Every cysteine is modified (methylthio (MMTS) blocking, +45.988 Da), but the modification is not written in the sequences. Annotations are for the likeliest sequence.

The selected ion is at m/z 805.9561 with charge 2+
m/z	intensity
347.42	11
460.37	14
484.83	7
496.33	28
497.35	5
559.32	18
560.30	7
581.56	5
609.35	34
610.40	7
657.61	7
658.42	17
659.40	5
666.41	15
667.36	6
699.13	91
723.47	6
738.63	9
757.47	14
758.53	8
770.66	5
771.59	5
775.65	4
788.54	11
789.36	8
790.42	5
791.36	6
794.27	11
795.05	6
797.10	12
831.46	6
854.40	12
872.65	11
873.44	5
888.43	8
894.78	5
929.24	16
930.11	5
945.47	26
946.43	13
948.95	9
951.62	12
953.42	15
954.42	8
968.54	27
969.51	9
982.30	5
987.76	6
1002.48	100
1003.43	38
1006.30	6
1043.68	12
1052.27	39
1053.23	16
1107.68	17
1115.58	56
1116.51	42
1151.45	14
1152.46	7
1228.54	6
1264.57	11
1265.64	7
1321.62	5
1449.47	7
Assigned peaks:
460.37: y(4)
496.33: b(5)
497.35: b(5) isotope
559.32: y(5)
560.30: y(5) isotope
609.35: b(6)
610.40: b(6) isotope
658.42: y(6)
659.40: y(6) isotope
666.41: b(7)
667.36: b(7) isotope
699.13: y(14)++
723.47: b(8)
757.47: y(7)
758.53: y(7) isotope
797.10: p-H2O++
854.40: b(9)
888.43: y(8)
945.47: y(9)
946.43: y(9) isotope
953.42: b(10)
954.42: b(10) isotope
1002.48: y(10)
1003.43: y(10) isotope
1115.58: y(11)
1116.51: y(11) isotope
1228.54: y(12)
1264.57: b(13)
1265.64: b(13) isotope
1321.62: b(14)
ID: VDPAIIGGMVVVIGDR
Conf.: 90%
Elemental formula: C71H123N19O21S; Precursor mass error: +7.1 ppm; Bonds covered: 12 of 15; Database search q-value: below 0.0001; Organism: Bemisia tabaci; Measured neutral mass: 1609.898 Da

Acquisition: The material is from Bemisia tabaci. Recorded for this sample: material: whole adult insects; medium: cotton seedlings. The proteins underwent trypsin digestion. Measured on LTQ Orbitrap Velos. Fragments were measured at unit resolution, so match them within 0.5 m/z.